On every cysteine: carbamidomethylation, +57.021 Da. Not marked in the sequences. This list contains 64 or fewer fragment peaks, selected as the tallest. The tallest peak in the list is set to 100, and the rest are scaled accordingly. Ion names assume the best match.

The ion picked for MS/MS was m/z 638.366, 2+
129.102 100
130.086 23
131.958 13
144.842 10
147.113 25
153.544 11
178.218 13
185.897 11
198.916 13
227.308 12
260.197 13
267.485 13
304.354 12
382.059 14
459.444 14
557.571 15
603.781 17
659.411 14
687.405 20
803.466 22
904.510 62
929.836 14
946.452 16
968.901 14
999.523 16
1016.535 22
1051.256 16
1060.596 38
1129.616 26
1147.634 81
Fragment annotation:
y1 +K	147.113
y2 +I	260.197
y7	803.466
y8 +T	904.510
y10 +GV	1060.596
y11 +S	1147.634
b7	687.405
b10 +NNT	1016.535
b11 +I	1129.616
y1-H2O	129.102
y1-NH3	130.086
b10-NH3	999.523
a7	659.411
Call: KSGVTTLNNTIK - 99%
Modified residues: none
Matched intensity: 67%
Protein match: Chitinase ChiA (chiA, A5FB63)
Residues: 1116-1127
Taxon: Flavobacterium johnsoniae
Observed mass: 1274.717 Da
Cleavage: one end was not made by the enzyme

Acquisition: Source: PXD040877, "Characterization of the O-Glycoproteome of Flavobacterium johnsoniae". Taxon: Flavobacterium johnsoniae UW101. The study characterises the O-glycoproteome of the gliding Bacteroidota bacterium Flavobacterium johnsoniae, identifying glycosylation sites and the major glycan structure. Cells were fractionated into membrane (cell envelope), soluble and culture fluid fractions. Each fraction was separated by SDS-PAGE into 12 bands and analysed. Digest: trypsin. Instrument: Orbitrap Fusion Lumos.